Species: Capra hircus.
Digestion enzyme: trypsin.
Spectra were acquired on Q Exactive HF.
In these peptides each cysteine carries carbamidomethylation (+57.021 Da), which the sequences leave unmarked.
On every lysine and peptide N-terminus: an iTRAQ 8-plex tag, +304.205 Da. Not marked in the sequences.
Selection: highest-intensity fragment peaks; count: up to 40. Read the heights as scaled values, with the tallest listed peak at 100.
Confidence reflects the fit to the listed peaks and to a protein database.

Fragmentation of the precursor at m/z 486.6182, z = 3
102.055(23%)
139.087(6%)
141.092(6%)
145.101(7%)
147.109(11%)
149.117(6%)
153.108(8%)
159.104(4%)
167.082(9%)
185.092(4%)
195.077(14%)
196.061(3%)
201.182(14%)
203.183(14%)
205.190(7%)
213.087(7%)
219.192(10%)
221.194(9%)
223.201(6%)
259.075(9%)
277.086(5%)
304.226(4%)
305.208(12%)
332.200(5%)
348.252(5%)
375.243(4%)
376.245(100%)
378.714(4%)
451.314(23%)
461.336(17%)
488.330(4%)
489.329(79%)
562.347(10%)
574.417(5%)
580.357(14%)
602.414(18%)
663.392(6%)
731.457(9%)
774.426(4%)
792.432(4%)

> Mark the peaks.
451.31 -> y1+, 580.36 -> y2+, 376.25 -> b1+, 489.33 -> b2+, 602.41 -> b3+, 731.46 -> b4+, 562.35 -> y2-H2O+, 663.39 -> y3-CH4SO+, 792.43 -> y4-CH4SO+, 348.25 -> a1+, 461.34 -> a2+, 574.42 -> a3+, 259.08 -> int(EM(ox)-H2O), 277.09 -> int(EM(ox)), 102.06 -> imm(E), 305.21 -> intact tag

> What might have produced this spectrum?
ALIEM(ox)EK 0.99

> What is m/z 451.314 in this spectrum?
The signal at m/z 451.314 corresponds to y1+, namely the last residue (K), charge 1+.